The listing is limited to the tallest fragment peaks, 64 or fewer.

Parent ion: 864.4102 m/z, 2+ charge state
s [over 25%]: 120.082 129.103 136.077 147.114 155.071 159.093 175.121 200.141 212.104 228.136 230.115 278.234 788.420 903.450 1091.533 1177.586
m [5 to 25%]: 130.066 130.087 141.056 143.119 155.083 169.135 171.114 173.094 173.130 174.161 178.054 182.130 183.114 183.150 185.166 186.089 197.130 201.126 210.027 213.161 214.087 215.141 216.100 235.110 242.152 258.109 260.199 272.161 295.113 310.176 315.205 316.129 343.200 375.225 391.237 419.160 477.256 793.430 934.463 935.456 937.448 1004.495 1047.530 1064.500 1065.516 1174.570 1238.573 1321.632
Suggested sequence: ATGLFM[+15.9949]STN[+0.9840]GNLEDLK
Conf.: 0.99
Calculated mass: 1726.8084 Da | Error: -1.5 ppm | Share of listed intensity explained: 42% | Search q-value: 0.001 | Source protein: Beta/gamma crystallin domain-containing protein 1 (CRYBG1, Q9Y4K1) | Protein positions: 2004-2019 | Organism: Homo sapiens | Measured neutral mass: 1726.806 Da
Peak assignments: {"120.082": "Imm-F", "129.103": "y1-H2O", "130.087": "y1-NH3", "147.114": "y1", "155.083": "b2-H2O", "173.094": "b2", "212.104": "b3-H2O", "230.115": "b3", "260.199": "y2", "272.161": "internal TGL", "315.205": "a4", "343.200": "b4", "375.225": "y3", "788.420": "y7", "903.450": "y8", "1004.495": "y9", "1091.533": "y10", "1174.570": "y11-CH4SO", "1238.573": "y11", "1321.632": "y12-CH4SO"}

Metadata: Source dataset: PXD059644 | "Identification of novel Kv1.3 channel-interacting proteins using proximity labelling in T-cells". The sample under study is from Homo sapiens. Experimental condition: strain: Jurkat clone E6-1; material: cells; medium: RPMI-1640 with 10% FBS. The peptides result from digestion with trypsin. Instrument | Q Exactive. The software merged each recognised isotope cluster into one peak at charge 1.